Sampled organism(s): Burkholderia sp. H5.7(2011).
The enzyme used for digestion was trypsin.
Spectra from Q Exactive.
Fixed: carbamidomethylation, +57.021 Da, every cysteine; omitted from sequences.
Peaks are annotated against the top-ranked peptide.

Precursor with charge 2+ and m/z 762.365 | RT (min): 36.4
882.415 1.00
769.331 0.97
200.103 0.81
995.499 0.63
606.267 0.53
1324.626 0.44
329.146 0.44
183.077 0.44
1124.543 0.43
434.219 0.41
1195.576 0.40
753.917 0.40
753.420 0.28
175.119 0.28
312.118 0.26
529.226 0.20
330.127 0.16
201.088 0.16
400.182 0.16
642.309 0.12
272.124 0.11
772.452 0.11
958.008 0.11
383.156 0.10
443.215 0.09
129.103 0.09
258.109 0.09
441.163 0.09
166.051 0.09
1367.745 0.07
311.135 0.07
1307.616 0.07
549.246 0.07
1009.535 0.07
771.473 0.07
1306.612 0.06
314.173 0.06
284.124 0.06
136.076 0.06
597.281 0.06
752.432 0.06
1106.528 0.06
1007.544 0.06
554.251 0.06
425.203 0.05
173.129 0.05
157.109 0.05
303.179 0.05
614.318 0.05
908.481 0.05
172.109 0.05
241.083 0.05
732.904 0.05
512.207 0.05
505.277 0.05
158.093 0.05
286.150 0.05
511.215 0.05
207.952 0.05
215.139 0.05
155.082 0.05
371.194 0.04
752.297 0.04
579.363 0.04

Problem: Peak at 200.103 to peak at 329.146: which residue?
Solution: The peaks are 129.043 apart, matching glutamate (E) with residue mass 129.043.

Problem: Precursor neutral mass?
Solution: Taking the proton mass 1.00728 off the m/z and then multiplying by 2 gives 1522.715 Da.

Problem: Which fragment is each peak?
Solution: y1-H2O = 157.109, y1-NH3 = 158.093, a2 = 172.109, y1 = 175.119, b2-NH3 = 183.077, b2 = 200.103, internal EA = 201.088, internal QE = 258.109, y2-NH3 = 286.150, y2 = 303.179, b3-H2O = 311.135, b3-NH3 = 312.118, internal AEI = 314.173, b3 = 329.146, b4-NH3 = 383.156, b4 = 400.182, internal EAEI = 443.215, b5-H2O = 511.215, b5 = 529.226, a6 = 614.318, b6 = 642.309, y6-NH3 = 752.297, y6 = 769.331, y7 = 882.415, y8 = 995.499, y9-H2O = 1106.528, y9 = 1124.543, y10 = 1195.576, y11-H2O = 1306.612, y11-H2O isotope = 1307.616, y11 = 1324.626

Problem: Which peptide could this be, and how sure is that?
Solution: AQEAEILFGDM[Oxidation]QR
Match probability: 0.99
Close rivals: none

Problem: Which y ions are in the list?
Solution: y1, y2, y6, y7, y8, y9, y10 and y11.

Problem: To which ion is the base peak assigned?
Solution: You are looking at y7 at m/z 882.415, which corresponds to the last 7 residues (LFGDMQR), charge 1+.

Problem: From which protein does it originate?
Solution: LPS-assembly lipoprotein LptE (lptE, A0A117YAI5, Burkholderia ubonensis), residues 133 to 145.